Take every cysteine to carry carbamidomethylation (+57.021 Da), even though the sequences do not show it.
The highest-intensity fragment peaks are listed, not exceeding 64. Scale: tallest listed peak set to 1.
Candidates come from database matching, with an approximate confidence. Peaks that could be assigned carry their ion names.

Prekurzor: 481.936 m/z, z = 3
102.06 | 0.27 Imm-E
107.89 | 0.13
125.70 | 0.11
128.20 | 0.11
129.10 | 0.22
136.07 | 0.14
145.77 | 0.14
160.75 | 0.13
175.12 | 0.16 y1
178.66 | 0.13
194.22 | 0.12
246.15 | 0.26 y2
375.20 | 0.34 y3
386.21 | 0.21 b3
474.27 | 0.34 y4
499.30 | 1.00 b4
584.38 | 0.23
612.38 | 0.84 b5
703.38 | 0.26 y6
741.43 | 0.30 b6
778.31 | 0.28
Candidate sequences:
  RQTLIETQVEAR 0.99
Mods: none
Formula: C60H106N20O21
Backbone bonds with an ion: 8 of 11
Order taken from the database: R1-T3, T7-Q8

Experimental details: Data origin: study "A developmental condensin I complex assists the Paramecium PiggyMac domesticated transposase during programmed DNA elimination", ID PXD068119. The sample analysed here came from Paramecium tetraurelia. The digesting enzyme was trypsin. Mass spectrometer used: timsTOF Pro 2.